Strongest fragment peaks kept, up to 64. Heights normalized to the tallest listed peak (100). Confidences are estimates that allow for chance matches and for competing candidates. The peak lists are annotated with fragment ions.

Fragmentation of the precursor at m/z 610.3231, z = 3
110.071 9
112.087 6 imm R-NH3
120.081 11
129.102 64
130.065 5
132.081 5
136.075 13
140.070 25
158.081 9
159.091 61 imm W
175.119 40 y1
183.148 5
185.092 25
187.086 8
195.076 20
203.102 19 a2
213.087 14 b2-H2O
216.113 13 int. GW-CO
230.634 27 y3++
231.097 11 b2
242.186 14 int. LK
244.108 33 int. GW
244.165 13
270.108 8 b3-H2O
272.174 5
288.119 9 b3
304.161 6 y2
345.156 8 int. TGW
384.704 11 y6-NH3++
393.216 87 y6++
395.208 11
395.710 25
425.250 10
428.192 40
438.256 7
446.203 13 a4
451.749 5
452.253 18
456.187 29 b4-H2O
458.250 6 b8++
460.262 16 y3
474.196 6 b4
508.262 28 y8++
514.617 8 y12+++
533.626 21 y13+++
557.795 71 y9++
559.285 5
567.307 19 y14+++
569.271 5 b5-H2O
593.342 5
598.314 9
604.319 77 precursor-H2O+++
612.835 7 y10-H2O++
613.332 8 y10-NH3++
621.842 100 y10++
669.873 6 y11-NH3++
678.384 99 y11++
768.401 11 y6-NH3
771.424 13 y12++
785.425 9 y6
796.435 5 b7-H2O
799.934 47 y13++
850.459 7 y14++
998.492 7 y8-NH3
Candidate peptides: {"ETGWLKVTEPLDRER": "99%"}
Calculated monoisotopic mass: 1827.9479 Da | Precursor mass error: -0.2 ppm | Matched intensity: 74% | Organism: Homo sapiens | Precursor neutral mass: 1827.947 Da | Residues the ladder does not order: P10-D12

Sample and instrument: The biological material was derived from Homo sapiens. The sample: material: urine; clinical group: healthy; extract: protein fraction (ultrafiltration retentate, digested); fraction: fraction 7-9; method: LC-MS/MS, Q Exactive. Fragmentation type: HCD.